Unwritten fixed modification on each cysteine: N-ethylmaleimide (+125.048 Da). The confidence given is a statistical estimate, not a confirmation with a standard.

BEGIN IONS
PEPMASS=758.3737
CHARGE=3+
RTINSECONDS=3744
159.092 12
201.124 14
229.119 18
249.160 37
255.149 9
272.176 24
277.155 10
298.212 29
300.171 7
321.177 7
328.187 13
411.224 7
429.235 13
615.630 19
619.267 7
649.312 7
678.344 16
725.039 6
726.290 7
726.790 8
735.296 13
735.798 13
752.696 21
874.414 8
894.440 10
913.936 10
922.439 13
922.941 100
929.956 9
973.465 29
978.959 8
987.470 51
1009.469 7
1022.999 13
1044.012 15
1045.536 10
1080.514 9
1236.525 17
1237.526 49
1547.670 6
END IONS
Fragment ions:
ion	m/z
y16^2	987.470
a2	272.176
parent-NH3^3	752.696
y17^2	1044.012
imm(W)	159.092
y14^2	894.440
y15^2	929.956
y16-NH3^2	978.959
b2	300.171
b9-H2O	1009.469
Candidate: WLDANQLADKEEYEHRQK
ID confidence: 60%
Not ruled out: something unlisted (40%)
Neutral mass: 2272.099 Da

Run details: Organism of origin: Drosophila melanogaster. Experimental condition: strain: S2R+; material: cells; silac mix: Hakai knockdown (heavy) vs lacZ control knockdown (light), forward. Proteins were subjected to digestion with trypsin. The instrument in this experiment was Q Exactive Plus; ions were fragmented by HCD.